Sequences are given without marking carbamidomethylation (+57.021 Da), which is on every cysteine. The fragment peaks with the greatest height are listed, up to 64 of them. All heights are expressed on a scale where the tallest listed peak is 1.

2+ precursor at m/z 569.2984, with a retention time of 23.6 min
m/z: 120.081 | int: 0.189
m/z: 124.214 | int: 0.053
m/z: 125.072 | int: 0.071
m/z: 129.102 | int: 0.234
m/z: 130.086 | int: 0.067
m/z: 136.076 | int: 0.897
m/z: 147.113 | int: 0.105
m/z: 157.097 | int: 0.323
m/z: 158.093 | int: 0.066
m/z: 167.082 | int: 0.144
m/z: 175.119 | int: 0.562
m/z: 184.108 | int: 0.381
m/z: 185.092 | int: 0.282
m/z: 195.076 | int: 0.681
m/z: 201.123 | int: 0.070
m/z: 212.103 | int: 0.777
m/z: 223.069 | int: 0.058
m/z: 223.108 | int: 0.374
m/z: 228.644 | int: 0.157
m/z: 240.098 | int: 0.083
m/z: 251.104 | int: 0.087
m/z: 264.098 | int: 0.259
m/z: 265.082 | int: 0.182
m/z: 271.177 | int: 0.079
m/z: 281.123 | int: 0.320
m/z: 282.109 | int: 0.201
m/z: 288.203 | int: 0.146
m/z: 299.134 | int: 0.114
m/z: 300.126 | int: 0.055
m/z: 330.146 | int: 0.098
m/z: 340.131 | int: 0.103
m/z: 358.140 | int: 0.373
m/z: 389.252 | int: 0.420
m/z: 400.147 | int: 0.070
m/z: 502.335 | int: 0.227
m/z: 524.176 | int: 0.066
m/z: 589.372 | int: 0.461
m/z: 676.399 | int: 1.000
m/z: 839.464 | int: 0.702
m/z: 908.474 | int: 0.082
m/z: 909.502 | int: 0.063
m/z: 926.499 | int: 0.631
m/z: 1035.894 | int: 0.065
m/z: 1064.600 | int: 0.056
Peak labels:
y1	175.12
y2	288.20
y3	389.25
y4	502.34
y5	589.37
y6	676.40
y7	839.46
y8	926.50
b2	212.10
b3	299.13
y1-17	158.09
y2-17	271.18
y8-18	908.47
b2-17	195.08
b3-18	281.12
b3-17	282.11
a2	184.11
int(PS-28)	157.10
int(PS-18)	167.08
int(PS)	185.09
int(SL)	201.12
int(SY-28)	223.11
int(SY)	251.10
Imm-Y	136.08
Best hit: NPSYSSLTIR
Estimated confidence: very strong
Other candidates: nothing close
Mods: none | Monoisotopic mass: 1136.5826 Da | Share of listed intensity explained: 79% | Protein match: chymotrypsin (LOC121106428, H9KYN7) | Residues: 115-124 | Neutral mass: 1136.582 Da

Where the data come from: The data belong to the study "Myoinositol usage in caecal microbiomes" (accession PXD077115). The analysed material came from Gallus gallus. Sample conditions: material: enrichment culture cell pellet from caecal digesta; treatment: 13C-labelled myo-inositol, 1 mM; dose: 1 mM; time: 8 hour incubation; medium: anaerobic minimal medium, 39 °C. The digestion used trypsin. Instrument: Q Exactive HF (fragmentation by HCD).